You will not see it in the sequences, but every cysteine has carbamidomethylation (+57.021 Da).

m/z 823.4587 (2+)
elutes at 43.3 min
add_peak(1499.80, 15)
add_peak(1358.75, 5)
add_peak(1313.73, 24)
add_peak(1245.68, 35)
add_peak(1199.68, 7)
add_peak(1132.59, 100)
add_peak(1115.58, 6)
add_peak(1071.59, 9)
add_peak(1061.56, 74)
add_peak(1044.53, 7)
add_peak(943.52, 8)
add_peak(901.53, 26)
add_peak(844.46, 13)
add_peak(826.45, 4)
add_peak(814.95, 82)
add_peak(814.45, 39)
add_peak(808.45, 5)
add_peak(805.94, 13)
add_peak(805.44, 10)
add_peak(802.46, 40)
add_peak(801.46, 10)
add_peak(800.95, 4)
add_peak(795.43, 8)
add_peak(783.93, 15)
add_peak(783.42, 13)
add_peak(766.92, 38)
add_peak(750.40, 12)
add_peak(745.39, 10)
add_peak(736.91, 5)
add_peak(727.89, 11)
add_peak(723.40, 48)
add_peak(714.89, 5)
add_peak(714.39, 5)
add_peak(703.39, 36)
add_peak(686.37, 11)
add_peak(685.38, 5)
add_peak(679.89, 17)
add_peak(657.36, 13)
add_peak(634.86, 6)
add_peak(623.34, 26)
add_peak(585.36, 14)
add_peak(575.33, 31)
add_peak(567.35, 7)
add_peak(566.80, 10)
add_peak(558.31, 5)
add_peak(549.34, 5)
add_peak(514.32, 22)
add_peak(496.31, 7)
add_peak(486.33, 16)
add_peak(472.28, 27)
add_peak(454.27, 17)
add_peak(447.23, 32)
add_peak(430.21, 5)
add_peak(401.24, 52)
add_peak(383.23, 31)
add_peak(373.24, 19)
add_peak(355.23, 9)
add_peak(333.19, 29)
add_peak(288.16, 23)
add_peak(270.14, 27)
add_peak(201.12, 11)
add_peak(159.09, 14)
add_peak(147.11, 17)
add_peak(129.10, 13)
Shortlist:
1. ISSLLACVVQKNWK (prob. 0.99)
Modifications: only the fixed ones
Chemical formula: C74H124N20O20S
Mass error: +0.4 ppm
Explained intensity: 87%
Bonds covered: 13 of 13
Observed mass: 1644.903 Da
Residues whose order the peaks leave open: none
Matched peaks:
add_peak(1499.80, 15) b13
add_peak(1358.75, 5) y11
add_peak(1313.73, 24) b12
add_peak(1245.68, 35) y10
add_peak(1199.68, 7) b11
add_peak(1132.59, 100) y9
add_peak(1115.58, 6) y9-NH3
add_peak(1071.59, 9) b10
add_peak(1061.56, 74) y8
add_peak(1044.53, 7) y8-NH3
add_peak(943.52, 8) b9
add_peak(901.53, 26) y7
add_peak(844.46, 13) b8
add_peak(826.45, 4) b8-H2O
add_peak(814.95, 82) precursor-NH3(2+)
add_peak(814.45, 39) precursor-H2O(2+)
add_peak(808.45, 5) ?
add_peak(805.94, 13) ?
add_peak(805.44, 10) ?
add_peak(802.46, 40) y6
add_peak(801.46, 10) ?
add_peak(800.95, 4) ?
add_peak(795.43, 8) ?
add_peak(783.93, 15) ?
add_peak(783.42, 13) ?
add_peak(766.92, 38) y13(2+)
add_peak(750.40, 12) b13(2+)
add_peak(745.39, 10) b7
add_peak(736.91, 5) ?
add_peak(727.89, 11) ?
add_peak(723.40, 48) y12(2+)
add_peak(714.89, 5) y12-NH3(2+)
add_peak(714.39, 5) y12-H2O(2+)
add_peak(703.39, 36) y5
add_peak(686.37, 11) y5-NH3
add_peak(685.38, 5) ?
add_peak(679.89, 17) y11(2+)
add_peak(657.36, 13) b12(2+)
add_peak(634.86, 6) ?
add_peak(623.34, 26) y10(2+)
add_peak(585.36, 14) b6
add_peak(575.33, 31) y4
add_peak(567.35, 7) b6-H2O
add_peak(566.80, 10) y9(2+)
add_peak(558.31, 5) y4-NH3
add_peak(549.34, 5) ?
add_peak(514.32, 22) b5
add_peak(496.31, 7) b5-H2O
add_peak(486.33, 16) a5
add_peak(472.28, 27) ?
add_peak(454.27, 17) ?
add_peak(447.23, 32) y3
add_peak(430.21, 5) y3-NH3
add_peak(401.24, 52) b4
add_peak(383.23, 31) b4-H2O
add_peak(373.24, 19) a4
add_peak(355.23, 9) ?
add_peak(333.19, 29) y2
add_peak(288.16, 23) b3
add_peak(270.14, 27) b3-H2O
add_peak(201.12, 11) b2
add_peak(159.09, 14) immonium W
add_peak(147.11, 17) y1
add_peak(129.10, 13) y1-H2O

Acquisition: Experimental condition: run type: standard. Fragmentation type: HCD. The sample consists of synthetic peptides.